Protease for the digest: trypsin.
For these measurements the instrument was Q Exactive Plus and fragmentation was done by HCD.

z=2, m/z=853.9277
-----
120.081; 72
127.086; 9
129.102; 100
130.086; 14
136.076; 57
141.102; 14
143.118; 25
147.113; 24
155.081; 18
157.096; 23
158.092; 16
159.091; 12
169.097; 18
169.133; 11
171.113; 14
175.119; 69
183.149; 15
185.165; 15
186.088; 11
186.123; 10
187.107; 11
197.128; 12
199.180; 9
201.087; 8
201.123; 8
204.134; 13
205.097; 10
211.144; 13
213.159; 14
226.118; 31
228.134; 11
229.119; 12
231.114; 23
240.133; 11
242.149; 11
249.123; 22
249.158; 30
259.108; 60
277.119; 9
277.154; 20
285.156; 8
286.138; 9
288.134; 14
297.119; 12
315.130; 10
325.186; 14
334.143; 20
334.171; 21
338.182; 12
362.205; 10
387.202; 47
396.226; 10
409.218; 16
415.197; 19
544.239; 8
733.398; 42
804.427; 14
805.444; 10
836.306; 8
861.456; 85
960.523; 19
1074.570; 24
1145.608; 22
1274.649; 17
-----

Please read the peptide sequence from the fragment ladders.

From precursor m/z 853.9277 and charge 2+, the neutral mass comes to 1705.841 Da.

y series, C-terminal end first, starting from the mass of water plus a proton (19.018):
y1 175.119: +156.101 = R
y2 338.182: +163.063 = Y
y3 409.218: +71.036 = A
y ion 733.398: +324.180 = an unresolved gap
y ion 804.427: +71.029 = A
y ion 861.456: +57.029 = G
y ion 960.523: +99.067 = V
y ion 1074.570: +114.047 = N
y ion 1145.608: +71.038 = A
y ion 1274.649: +129.041 = E
Last y -> MH+ (whole peptide): 432.20 = an unresolved gap

b ions read from the N-terminal end; the starting point is a proton (1.007):
b2 277.119: +276.112 = a gap that may be E + F (this step gives no order)
b3 334.143: +57.024 = G

Between the cleavages of b 334.143 and y 1274.649, by the precursor mass: 99.06 = V

These singly charged ions give only part of the sequence: <gap 276.112>GVEANVGA<gap 324.180>AYR.

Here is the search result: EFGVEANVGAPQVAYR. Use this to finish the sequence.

276.112: EF, 276.111 by calculation
324.180: PQV, 324.180 by calculation
The peptide's calculated mass is 1705.842 Da.

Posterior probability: 0.99
Identified fragments: 120.081 imm(F); 129.102 int(GV-CO); 136.076 imm(Y); 141.102 int(AP-CO); 143.118 int(VA-CO); 157.096 int(GV); 158.092 y1-NH3; 169.097 int(AP); 171.113 int(VA); 175.119 y1; 186.088 int(AN); 201.087 int(EA); 201.123 int(VE-CO); 205.097 int(FG); 226.118 int(PQ); 228.134 int(QV); 229.119 int(VE); 249.123 a2; 259.108 b2-H2O; 277.119 b2; 285.156 int(ANV); 286.138 int(GVE); 297.119 int(EAN-H2O); 315.130 int(EAN); 325.186 int(PQV); 334.143 b3; 338.182 y2; 396.226 int(APQV); 409.218 y3; 415.197 b4-H2O; 544.239 b5-H2O; 733.398 y6; 804.427 y7; 861.456 y8; 960.523 y9; 1074.570 y10; 1145.608 y11; 1274.649 y12